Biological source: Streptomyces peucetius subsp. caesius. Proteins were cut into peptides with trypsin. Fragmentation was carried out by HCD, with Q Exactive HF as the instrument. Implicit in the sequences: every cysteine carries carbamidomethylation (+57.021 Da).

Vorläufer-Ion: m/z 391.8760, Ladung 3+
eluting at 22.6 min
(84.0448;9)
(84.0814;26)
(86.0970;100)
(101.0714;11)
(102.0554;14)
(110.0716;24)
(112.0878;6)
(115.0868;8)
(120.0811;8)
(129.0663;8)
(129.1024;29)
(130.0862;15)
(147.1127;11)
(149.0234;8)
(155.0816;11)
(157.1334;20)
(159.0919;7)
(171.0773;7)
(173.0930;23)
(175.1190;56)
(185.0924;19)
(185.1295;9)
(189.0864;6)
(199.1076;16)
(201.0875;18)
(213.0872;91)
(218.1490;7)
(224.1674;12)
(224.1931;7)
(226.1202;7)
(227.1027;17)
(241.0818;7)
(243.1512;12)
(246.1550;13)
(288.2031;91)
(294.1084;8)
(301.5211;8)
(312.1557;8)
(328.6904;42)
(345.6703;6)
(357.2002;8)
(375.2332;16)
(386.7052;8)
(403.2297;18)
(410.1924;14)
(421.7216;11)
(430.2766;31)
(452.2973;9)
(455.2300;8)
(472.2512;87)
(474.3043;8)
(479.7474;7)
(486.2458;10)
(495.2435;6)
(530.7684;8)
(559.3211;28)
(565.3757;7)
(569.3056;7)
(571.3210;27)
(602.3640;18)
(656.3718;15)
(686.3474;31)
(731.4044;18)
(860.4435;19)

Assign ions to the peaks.
175.1190 (y1), 288.2031 (y2), 403.2297 (y3), 602.3640 (y5), 731.4044 (y6), 860.4435 (y7), 495.2435 (y8^2+), 530.7684 (y9^2+), 185.1295 (b2), 357.2002 (y6-18^2+), 421.7216 (y7-18^2+), 486.2458 (y8-18^2+), 157.1334 (a2), 84.0448 (E-18 immonium), 84.0814 (K-17 immonium), 86.0970 (L/I immonium), 102.0554 (E immonium), 112.0878 (R-17 immonium)

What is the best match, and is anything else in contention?
LAEEEAKDLR
P(correct): 99%

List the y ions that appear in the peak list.
y1, y2, y3, y5, y6, y7, y8 and y9.

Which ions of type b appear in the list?
b2.

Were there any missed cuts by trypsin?
Yes: after K7 (1 in all).